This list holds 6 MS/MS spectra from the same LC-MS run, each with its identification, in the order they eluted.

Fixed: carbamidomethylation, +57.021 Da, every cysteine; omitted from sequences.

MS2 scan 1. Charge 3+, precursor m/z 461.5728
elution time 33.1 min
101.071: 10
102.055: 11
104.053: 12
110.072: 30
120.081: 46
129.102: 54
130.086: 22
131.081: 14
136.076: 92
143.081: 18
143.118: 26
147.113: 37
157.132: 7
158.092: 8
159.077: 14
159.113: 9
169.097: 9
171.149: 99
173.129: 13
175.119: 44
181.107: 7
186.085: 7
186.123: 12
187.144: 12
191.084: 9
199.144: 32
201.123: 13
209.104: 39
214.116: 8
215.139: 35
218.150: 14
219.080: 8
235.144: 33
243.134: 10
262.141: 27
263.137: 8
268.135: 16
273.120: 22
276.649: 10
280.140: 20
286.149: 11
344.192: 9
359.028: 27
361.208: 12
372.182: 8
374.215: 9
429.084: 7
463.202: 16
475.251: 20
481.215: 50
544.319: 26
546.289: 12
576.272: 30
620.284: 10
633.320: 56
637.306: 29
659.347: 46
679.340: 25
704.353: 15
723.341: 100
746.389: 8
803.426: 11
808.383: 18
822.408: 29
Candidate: AHASNVGISGNVEK, 99%
Matched intensity: 28%; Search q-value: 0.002
Fragment annotation:
101.071: 10 = none
102.055: 11 = immonium E
104.053: 12 = none
110.072: 30 = immonium H
120.081: 46 = none
129.102: 54 = y1-H2O+
130.086: 22 = y1-NH3+
131.081: 14 = none
136.076: 92 = none
143.081: 18 = none
143.118: 26 = none
147.113: 37 = y1+
157.132: 7 = none
158.092: 8 = none
159.077: 14 = none
159.113: 9 = none
169.097: 9 = none
171.149: 99 = none
173.129: 13 = none
175.119: 44 = none
181.107: 7 = a2+
186.085: 7 = none
186.123: 12 = none
187.144: 12 = none
191.084: 9 = none
199.144: 32 = none
201.123: 13 = none
209.104: 39 = b2+
214.116: 8 = none
215.139: 35 = none
218.150: 14 = none
219.080: 8 = none
235.144: 33 = none
243.134: 10 = none
262.141: 27 = none
263.137: 8 = none
268.135: 16 = none
273.120: 22 = ASN internal
276.649: 10 = none
280.140: 20 = b3+
286.149: 11 = none
344.192: 9 = none
359.028: 27 = none
361.208: 12 = none
372.182: 8 = none
374.215: 9 = none
429.084: 7 = none
463.202: 16 = b5-H2O+
475.251: 20 = none
481.215: 50 = b5+
544.319: 26 = none
546.289: 12 = y5+
576.272: 30 = none
620.284: 10 = b7-NH3+
633.320: 56 = y6+
637.306: 29 = b7+
659.347: 46 = none
679.340: 25 = none
704.353: 15 = none
723.341: 100 = none
746.389: 8 = none
803.426: 11 = y8+
808.383: 18 = none
822.408: 29 = none

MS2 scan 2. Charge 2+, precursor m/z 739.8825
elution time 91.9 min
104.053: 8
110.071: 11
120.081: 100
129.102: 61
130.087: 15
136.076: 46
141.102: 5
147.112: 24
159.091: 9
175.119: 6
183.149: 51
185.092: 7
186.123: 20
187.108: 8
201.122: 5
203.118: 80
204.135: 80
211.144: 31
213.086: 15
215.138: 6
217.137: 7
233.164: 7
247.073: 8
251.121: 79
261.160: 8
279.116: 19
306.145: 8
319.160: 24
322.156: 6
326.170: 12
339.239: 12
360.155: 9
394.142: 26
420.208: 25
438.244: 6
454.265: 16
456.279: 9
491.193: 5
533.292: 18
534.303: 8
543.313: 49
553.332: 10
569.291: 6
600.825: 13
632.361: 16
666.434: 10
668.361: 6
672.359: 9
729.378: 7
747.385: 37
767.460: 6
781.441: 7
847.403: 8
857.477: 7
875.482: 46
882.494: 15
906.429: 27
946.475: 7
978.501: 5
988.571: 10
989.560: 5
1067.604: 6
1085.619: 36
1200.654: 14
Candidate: FMDPIKDVLTDGK, 99%
Matched intensity: 76%; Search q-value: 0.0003
Fragment annotation:
104.053: 8 = immonium M
110.071: 11 = none
120.081: 100 = immonium F
129.102: 61 = y1-H2O+
130.087: 15 = y1-NH3+
136.076: 46 = none
141.102: 5 = none
147.112: 24 = y1+
159.091: 9 = none
175.119: 6 = none
183.149: 51 = PI-CO internal
185.092: 7 = DP-CO internal
186.123: 20 = y2-H2O+
187.108: 8 = y2-NH3+
201.122: 5 = none
203.118: 80 = none
204.135: 80 = y2+
211.144: 31 = PI internal
213.086: 15 = DP internal
215.138: 6 = LT internal
217.137: 7 = none
233.164: 7 = none
247.073: 8 = MD internal
251.121: 79 = a2+
261.160: 8 = none
279.116: 19 = b2+
306.145: 8 = none
319.160: 24 = y3+
322.156: 6 = none
326.170: 12 = DPI internal
339.239: 12 = PIK internal
360.155: 9 = none
394.142: 26 = b3+
420.208: 25 = y4+
438.244: 6 = y8++
454.265: 16 = DPIK internal
456.279: 9 = IKDV internal
491.193: 5 = b4+
533.292: 18 = y5+
534.303: 8 = y10-H2O++
543.313: 49 = y10++
553.332: 10 = PIKDV internal
569.291: 6 = none
600.825: 13 = y11++
632.361: 16 = y6+
666.434: 10 = none
668.361: 6 = none
672.359: 9 = none
729.378: 7 = y7-H2O+
747.385: 37 = y7+
767.460: 6 = none
781.441: 7 = none
847.403: 8 = b7+
857.477: 7 = y8-H2O+
875.482: 46 = y8+
882.494: 15 = none
906.429: 27 = none
946.475: 7 = b8+
978.501: 5 = none
988.571: 10 = y9+
989.560: 5 = none
1067.604: 6 = y10-H2O+
1085.619: 36 = y10+
1200.654: 14 = y11+

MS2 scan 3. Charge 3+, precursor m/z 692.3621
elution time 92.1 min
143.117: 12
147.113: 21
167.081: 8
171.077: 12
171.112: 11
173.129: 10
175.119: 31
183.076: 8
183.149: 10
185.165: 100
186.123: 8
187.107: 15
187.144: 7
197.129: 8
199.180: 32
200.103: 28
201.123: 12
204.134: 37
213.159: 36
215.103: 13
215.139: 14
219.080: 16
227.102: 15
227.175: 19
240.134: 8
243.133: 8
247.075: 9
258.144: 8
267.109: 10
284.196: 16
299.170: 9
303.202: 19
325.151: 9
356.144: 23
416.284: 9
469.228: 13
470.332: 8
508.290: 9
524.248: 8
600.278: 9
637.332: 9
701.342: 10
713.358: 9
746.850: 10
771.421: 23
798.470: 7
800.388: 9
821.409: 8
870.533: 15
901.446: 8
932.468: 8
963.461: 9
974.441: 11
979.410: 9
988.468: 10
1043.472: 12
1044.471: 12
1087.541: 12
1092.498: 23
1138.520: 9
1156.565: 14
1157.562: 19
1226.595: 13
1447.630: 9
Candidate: VILSGIHEYYEPEELVGK, 90%
Matched intensity: 37%; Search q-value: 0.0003
Fragment annotation:
143.117: 12 = none
147.113: 21 = y1+
167.081: 8 = none
171.077: 12 = none
171.112: 11 = none
173.129: 10 = none
175.119: 31 = none
183.076: 8 = none
183.149: 10 = none
185.165: 100 = a2+
186.123: 8 = y2-H2O+
187.107: 15 = y2-NH3+
187.144: 7 = none
197.129: 8 = none
199.180: 32 = none
200.103: 28 = none
201.123: 12 = none
204.134: 37 = y2+
213.159: 36 = b2+
215.103: 13 = none
215.139: 14 = none
219.080: 16 = none
227.102: 15 = none
227.175: 19 = none
240.134: 8 = LSG-H2O internal
243.133: 8 = none
247.075: 9 = none
258.144: 8 = LSG internal
267.109: 10 = none
284.196: 16 = none
299.170: 9 = none
303.202: 19 = y3+
325.151: 9 = none
356.144: 23 = EPE internal
416.284: 9 = y4+
469.228: 13 = PEEL internal
470.332: 8 = none
508.290: 9 = none
524.248: 8 = none
600.278: 9 = none
637.332: 9 = none
701.342: 10 = none
713.358: 9 = none
746.850: 10 = y12++
771.421: 23 = y7+
798.470: 7 = none
800.388: 9 = none
821.409: 8 = none
870.533: 15 = none
901.446: 8 = none
932.468: 8 = none
963.461: 9 = none
974.441: 11 = none
979.410: 9 = none
988.468: 10 = none
1043.472: 12 = none
1044.471: 12 = none
1087.541: 12 = none
1092.498: 23 = none
1138.520: 9 = none
1156.565: 14 = none
1157.562: 19 = none
1226.595: 13 = y10+
1447.630: 9 = none

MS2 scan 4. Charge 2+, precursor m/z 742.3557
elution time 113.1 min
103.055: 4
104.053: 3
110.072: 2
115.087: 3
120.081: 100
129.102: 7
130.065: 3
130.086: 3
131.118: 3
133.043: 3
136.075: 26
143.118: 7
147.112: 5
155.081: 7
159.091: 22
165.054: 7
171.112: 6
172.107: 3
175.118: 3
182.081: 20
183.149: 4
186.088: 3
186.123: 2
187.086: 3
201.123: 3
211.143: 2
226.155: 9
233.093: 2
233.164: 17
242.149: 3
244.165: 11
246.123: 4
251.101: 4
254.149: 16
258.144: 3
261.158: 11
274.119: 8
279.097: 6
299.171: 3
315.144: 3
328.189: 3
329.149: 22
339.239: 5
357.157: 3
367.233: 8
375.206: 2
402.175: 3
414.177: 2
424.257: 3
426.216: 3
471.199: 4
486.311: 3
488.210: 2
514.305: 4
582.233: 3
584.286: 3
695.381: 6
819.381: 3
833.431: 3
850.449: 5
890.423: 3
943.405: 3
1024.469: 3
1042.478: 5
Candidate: YDLCVLDVMMPK, 90%
Matched intensity: 18%; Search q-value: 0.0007
Fragment annotation:
103.055: 4 = none
104.053: 3 = immonium M
110.072: 2 = none
115.087: 3 = none
120.081: 100 = none
129.102: 7 = y1-H2O+
130.065: 3 = none
130.086: 3 = y1-NH3+
131.118: 3 = none
133.043: 3 = immonium C(cam)
136.075: 26 = immonium Y
143.118: 7 = none
147.112: 5 = y1+
155.081: 7 = none
159.091: 22 = none
165.054: 7 = none
171.112: 6 = none
172.107: 3 = none
175.118: 3 = none
182.081: 20 = none
183.149: 4 = none
186.088: 3 = none
186.123: 2 = none
187.086: 3 = none
201.123: 3 = none
211.143: 2 = none
226.155: 9 = y2-H2O+
233.093: 2 = none
233.164: 17 = none
242.149: 3 = none
244.165: 11 = y2+
246.123: 4 = none
251.101: 4 = a2+
254.149: 16 = none
258.144: 3 = none
261.158: 11 = none
274.119: 8 = none
279.097: 6 = b2+
299.171: 3 = none
315.144: 3 = none
328.189: 3 = none
329.149: 22 = none
339.239: 5 = none
357.157: 3 = none
367.233: 8 = none
375.206: 2 = y3+
402.175: 3 = none
414.177: 2 = none
424.257: 3 = none
426.216: 3 = none
471.199: 4 = none
486.311: 3 = none
488.210: 2 = none
514.305: 4 = none
582.233: 3 = none
584.286: 3 = none
695.381: 6 = none
819.381: 3 = none
833.431: 3 = y7+
850.449: 5 = none
890.423: 3 = none
943.405: 3 = none
1024.469: 3 = none
1042.478: 5 = none

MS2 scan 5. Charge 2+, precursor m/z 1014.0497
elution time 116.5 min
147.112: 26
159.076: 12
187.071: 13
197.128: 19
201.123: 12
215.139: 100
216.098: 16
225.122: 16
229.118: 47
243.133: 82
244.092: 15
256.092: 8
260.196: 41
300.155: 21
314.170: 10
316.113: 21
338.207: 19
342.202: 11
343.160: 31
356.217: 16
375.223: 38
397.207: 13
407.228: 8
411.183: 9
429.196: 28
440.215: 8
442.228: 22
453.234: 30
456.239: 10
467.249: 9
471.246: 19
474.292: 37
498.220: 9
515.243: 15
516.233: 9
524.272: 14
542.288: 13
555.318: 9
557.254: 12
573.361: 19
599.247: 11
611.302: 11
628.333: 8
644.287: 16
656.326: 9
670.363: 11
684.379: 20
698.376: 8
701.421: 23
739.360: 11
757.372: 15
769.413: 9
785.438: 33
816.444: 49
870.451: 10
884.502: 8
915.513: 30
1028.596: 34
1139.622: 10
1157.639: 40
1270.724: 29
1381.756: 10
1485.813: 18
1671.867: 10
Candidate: EIIDASQLELVDQVVDIK, 99%
Matched intensity: 74%; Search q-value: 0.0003
Fragment annotation:
147.112: 26 = y1+
159.076: 12 = AS internal
187.071: 13 = DA internal
197.128: 19 = none
201.123: 12 = ID-CO internal
215.139: 100 = a2+
216.098: 16 = SQ internal
225.122: 16 = b2-H2O+
229.118: 47 = ID internal
243.133: 82 = b2+
244.092: 15 = DQ internal
256.092: 8 = none
260.196: 41 = y2+
300.155: 21 = IDA internal
314.170: 10 = VVD internal
316.113: 21 = none
338.207: 19 = b3-H2O+
342.202: 11 = IID internal
343.160: 31 = VDQ internal
356.217: 16 = b3+
375.223: 38 = y3+
397.207: 13 = none
407.228: 8 = none
411.183: 9 = none
429.196: 28 = none
440.215: 8 = none
442.228: 22 = VDQV internal
453.234: 30 = b4-H2O+
456.239: 10 = none
467.249: 9 = none
471.246: 19 = b4+
474.292: 37 = y4+
498.220: 9 = none
515.243: 15 = none
516.233: 9 = none
524.272: 14 = b5-H2O+
542.288: 13 = none
555.318: 9 = none
557.254: 12 = none
573.361: 19 = y5+
599.247: 11 = none
611.302: 11 = b6-H2O+
628.333: 8 = none
644.287: 16 = none
656.326: 9 = none
670.363: 11 = none
684.379: 20 = none
698.376: 8 = none
701.421: 23 = y6+
739.360: 11 = b7-H2O+
757.372: 15 = b7+
769.413: 9 = none
785.438: 33 = none
816.444: 49 = y7+
870.451: 10 = b8+
884.502: 8 = none
915.513: 30 = y8+
1028.596: 34 = y9+
1139.622: 10 = y10-H2O+
1157.639: 40 = y10+
1270.724: 29 = y11+
1381.756: 10 = y12-NH3+
1485.813: 18 = y13+
1671.867: 10 = y15+

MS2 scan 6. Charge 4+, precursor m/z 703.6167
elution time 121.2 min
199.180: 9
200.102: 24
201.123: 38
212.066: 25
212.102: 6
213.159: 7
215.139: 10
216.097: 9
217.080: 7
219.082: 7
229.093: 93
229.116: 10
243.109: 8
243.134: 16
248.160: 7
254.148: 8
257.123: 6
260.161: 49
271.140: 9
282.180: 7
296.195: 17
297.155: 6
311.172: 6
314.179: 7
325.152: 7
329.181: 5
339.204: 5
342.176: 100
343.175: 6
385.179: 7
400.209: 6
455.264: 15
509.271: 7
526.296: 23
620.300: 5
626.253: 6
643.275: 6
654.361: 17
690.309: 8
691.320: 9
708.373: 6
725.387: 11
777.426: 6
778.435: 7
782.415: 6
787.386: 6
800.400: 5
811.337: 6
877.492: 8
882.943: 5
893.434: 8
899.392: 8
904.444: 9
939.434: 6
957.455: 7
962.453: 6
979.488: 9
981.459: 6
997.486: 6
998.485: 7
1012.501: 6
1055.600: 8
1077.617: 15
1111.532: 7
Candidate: NNILAQAGQSMLAQANQSNQGVLSLLQ, 90%
Matched intensity: 66%; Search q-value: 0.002
Fragment annotation:
199.180: 9 = none
200.102: 24 = AQ internal
201.123: 38 = LS internal
212.066: 25 = b2-NH3+
212.102: 6 = none
213.159: 7 = VL internal
215.139: 10 = none
216.097: 9 = QS internal
217.080: 7 = none
219.082: 7 = SM internal
229.093: 93 = b2+
229.116: 10 = none
243.109: 8 = NQ internal
243.134: 16 = y2-NH3+
248.160: 7 = none
254.148: 8 = none
257.123: 6 = QAG internal
260.161: 49 = y2+
271.140: 9 = AQA internal
282.180: 7 = none
296.195: 17 = none
297.155: 6 = none
311.172: 6 = none
314.179: 7 = a3+
325.152: 7 = b3-NH3+
329.181: 5 = none
339.204: 5 = none
342.176: 100 = b3+
343.175: 6 = none
385.179: 7 = none
400.209: 6 = none
455.264: 15 = b4+
509.271: 7 = b5-NH3+
526.296: 23 = b5+
620.300: 5 = none
626.253: 6 = none
643.275: 6 = none
654.361: 17 = b6+
690.309: 8 = none
691.320: 9 = none
708.373: 6 = b7-NH3+
725.387: 11 = b7+
777.426: 6 = none
778.435: 7 = none
782.415: 6 = b8+
787.386: 6 = none
800.400: 5 = none
811.337: 6 = none
877.492: 8 = none
882.943: 5 = none
893.434: 8 = b9-NH3+
899.392: 8 = none
904.444: 9 = none
939.434: 6 = none
957.455: 7 = none
962.453: 6 = none
979.488: 9 = b10-H2O+
981.459: 6 = none
997.486: 6 = b10+
998.485: 7 = b10+ iso1
1012.501: 6 = none
1055.600: 8 = none
1077.617: 15 = none
1111.532: 7 = b11-NH3+

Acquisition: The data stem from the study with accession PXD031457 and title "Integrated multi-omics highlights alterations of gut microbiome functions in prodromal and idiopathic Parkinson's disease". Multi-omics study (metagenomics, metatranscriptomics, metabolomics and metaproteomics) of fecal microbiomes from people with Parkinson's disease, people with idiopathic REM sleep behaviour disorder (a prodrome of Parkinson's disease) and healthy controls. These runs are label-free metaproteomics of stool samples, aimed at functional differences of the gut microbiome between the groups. Conditions of this sample: organism: human gut metagenome; material: feces. Digestion protease: trypsin. Spectra from Q Exactive HF.